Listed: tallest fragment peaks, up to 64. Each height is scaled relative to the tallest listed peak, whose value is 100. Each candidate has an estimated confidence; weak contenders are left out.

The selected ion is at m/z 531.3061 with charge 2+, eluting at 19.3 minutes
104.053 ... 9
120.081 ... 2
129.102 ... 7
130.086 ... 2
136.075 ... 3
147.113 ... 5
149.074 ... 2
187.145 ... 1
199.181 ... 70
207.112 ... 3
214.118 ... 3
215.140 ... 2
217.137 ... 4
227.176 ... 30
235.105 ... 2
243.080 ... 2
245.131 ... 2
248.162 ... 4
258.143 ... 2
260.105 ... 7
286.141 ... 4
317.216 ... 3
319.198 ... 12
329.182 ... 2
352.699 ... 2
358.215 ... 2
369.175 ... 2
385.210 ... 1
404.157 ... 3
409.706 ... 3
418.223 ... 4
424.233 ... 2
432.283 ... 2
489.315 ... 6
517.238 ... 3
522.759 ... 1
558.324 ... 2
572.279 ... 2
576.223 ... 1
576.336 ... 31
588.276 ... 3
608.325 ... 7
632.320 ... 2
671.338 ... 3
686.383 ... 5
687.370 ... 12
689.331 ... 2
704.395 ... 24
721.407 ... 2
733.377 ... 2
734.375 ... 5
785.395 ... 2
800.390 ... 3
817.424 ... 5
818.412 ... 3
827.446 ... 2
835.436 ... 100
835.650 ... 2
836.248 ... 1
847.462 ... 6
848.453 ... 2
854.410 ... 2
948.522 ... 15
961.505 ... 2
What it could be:
#1 IIMQSGIATK (confidence 0.99)
Calculated mass: 1060.5951 Da
Mass error: +2.4 ppm
Intensity explained: 80%
Backbone bonds with an ion: 8 of 9
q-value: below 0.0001
Species: Cellulophaga lytica
Order not shown by the fragments: S5-G6
Assignments:
m/z 104.053: imm. M
m/z 129.102: y1-H2O
m/z 130.086: y1-NH3
m/z 147.113: y1
m/z 199.181: a2
m/z 217.137: internal IM-CO
m/z 227.176: b2
m/z 245.131: internal IM
m/z 248.162: y2
m/z 258.143: internal SGI
m/z 260.105: internal MQ
m/z 319.198: y3
m/z 329.182: internal SGIA
m/z 352.699: y7 2+
m/z 358.215: b3
m/z 404.157: internal MQSG
m/z 409.706: y8-NH3 2+
m/z 418.223: y8 2+
m/z 432.283: y4
m/z 558.324: y6-H2O
m/z 576.336: y6
m/z 686.383: y7-H2O
m/z 687.370: y7-NH3
m/z 704.395: y7
m/z 817.424: y8-H2O
m/z 818.412: y8-NH3
m/z 835.436: y8
m/z 948.522: y9

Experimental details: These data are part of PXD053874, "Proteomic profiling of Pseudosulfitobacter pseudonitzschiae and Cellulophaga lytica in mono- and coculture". The study's record names Cellulophaga lytica and Pseudosulfitobacter pseudonitzschiae. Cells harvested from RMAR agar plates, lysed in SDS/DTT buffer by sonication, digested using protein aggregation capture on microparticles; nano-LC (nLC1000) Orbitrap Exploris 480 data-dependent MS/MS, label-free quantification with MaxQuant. The sample: material: cells from agar colonies; medium: RMAR agar (1.2% agar). Digestion was done with trypsin. The peptide ions were fragmented by HCD; the mass spectrometer was Orbitrap Exploris 480.